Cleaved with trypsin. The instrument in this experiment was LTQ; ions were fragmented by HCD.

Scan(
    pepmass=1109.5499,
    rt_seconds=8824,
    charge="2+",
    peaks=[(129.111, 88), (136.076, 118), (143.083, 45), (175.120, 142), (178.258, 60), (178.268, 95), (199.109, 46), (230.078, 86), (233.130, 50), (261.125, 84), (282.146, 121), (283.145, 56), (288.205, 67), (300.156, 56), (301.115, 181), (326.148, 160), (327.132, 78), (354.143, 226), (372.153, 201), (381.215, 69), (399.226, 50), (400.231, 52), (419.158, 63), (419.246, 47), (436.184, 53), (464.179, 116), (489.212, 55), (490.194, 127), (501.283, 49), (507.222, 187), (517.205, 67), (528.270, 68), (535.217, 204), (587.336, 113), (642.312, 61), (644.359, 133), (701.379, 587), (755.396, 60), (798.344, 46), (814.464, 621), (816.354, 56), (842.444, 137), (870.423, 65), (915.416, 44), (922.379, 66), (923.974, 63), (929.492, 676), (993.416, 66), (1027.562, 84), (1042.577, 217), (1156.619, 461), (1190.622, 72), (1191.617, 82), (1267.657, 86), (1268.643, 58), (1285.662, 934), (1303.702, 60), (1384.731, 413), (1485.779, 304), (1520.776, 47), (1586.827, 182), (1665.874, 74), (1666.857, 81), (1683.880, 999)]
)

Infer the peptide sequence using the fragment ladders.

Converting the precursor at m/z 1109.5499 (2+) to neutral mass gives 2217.085 Da.

y fragments, read from the C-terminus, starting with one water and one proton (19.018):
y1 175.120: +156.102 = R
y2 288.205: +113.085 = L/I
y3 419.246: +131.041 = M
y5 587.336: +168.090 = a mass that would fit A + P
y6 644.359: +57.023 = G
y7 701.379: +57.020 = G
y8 814.464: +113.085 = L/I
y9 929.492: +115.028 = D
y10 1042.577: +113.085 = L/I
y11 1156.619: +114.042 = N
y12 1285.662: +129.043 = E
y13 1384.731: +99.069 = V
y14 1485.779: +101.048 = T
y15 1586.827: +101.048 = T
y16 1683.880: +97.053 = P
How far from the last y ion to MH+? 534.21 = unidentified residues

b series | from N-terminus | start H+ (1.007):
b2 143.083: +142.076 = tentatively A + A
b 372.153: +229.070 = a mass that would fit D + N
b 535.217: +163.064 = Y

What the steps support is [142.076 Da][229.070 Da]YPTTVENLDLGG[168.090 Da]MLR; they leave the rest open. L is written for L/I.

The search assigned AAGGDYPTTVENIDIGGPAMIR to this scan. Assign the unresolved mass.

The gap of 142.076 is AA, calculated 142.074.
The gap of 229.070 is GGD, calculated 229.070.
The gap of 168.090 is PA, calculated 168.090.
Whole peptide: calculated 2217.074 Da, measured 2217.085.

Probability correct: 99%
Fragment assignments:
- y1, 175.12
- y2, 288.21
- y3, 419.25
- y5, 587.34
- y6, 644.36
- y7, 701.38
- y8, 814.46
- y9, 929.49
- y10, 1042.58
- y11, 1156.62
- y12, 1285.66
- y13, 1384.73
- y14, 1485.78
- y15, 1586.83
- y16, 1683.88
- y16(2+), 842.44
- y17(2+), 923.97
- b2, 143.08
- b5, 372.15
- b6, 535.22
- y12-H2O, 1267.66
- y12-NH3, 1268.64
- y16-H2O, 1665.87
- y16-NH3, 1666.86
- b5-H2O, 354.14
- b6-H2O, 517.21
- b9-H2O, 816.35
- b10-H2O, 915.42
- a6, 507.22
- int(PT), 199.11
- int(GGD), 230.08
- int(YP-CO), 233.13
- int(YP), 261.13
- int(PTT-H2O), 282.15
- int(PTT), 300.16
- int(AGGD), 301.12
- int(PTTV), 399.23
- int(PTTVE), 528.27
- int(PTTVEN), 642.31
- immonium Y, 136.08